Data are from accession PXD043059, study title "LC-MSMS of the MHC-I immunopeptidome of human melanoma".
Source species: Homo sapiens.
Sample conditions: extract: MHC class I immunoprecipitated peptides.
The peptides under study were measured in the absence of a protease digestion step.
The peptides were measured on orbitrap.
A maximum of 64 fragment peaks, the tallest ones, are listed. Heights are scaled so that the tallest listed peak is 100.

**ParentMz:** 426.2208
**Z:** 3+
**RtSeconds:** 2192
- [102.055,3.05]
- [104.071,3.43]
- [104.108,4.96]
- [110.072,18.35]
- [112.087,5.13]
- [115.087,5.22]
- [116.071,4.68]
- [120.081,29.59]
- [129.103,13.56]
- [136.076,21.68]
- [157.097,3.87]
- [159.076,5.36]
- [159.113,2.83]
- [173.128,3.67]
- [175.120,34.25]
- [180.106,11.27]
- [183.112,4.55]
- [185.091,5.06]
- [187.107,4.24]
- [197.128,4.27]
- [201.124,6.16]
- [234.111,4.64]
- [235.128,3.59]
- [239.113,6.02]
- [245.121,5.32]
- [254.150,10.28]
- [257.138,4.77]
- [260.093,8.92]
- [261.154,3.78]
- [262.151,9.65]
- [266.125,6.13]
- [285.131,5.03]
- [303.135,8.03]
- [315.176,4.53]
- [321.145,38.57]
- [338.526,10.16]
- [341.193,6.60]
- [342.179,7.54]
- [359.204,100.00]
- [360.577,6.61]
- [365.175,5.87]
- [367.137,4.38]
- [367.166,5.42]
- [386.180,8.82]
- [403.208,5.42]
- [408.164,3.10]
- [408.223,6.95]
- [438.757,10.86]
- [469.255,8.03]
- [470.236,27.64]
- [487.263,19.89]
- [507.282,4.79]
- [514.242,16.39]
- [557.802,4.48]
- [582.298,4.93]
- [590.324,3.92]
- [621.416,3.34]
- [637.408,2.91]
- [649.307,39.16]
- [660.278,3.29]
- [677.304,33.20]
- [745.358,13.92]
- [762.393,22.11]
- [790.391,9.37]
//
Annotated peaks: imm(H) at 110.072, imm(R-NH3) at 112.087, imm(F) at 120.081, imm(Y) at 136.076, int(PS-CO) at 157.097, y1 at 175.120, y3 2+ at 180.106, int(PS) at 185.091, y4-H2O 2+ at 235.128, int(TH) at 239.113, y2-NH3 at 245.121, y2 at 262.151, int(HQ) at 266.125, y3-H2O at 341.193, y3-NH3 at 342.179, y3 at 359.204, b3 at 386.180, y4-H2O at 469.255, y4-NH3 at 470.236, y4 at 487.263, b4 at 514.242, a5 at 649.307, b5-NH3 at 660.278, b5 at 677.304, a6 at 762.393, b6 at 790.391
Assignment: FTHQYLQPSR
Assignment confidence: 0.99
Runners-up: none
Bonds covered: 7 of 9
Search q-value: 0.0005
Protein: Mitofusin-2 (MFN2, O95140)
Location: 748-757
Species: Homo sapiens
Observed mass: 1275.641 Da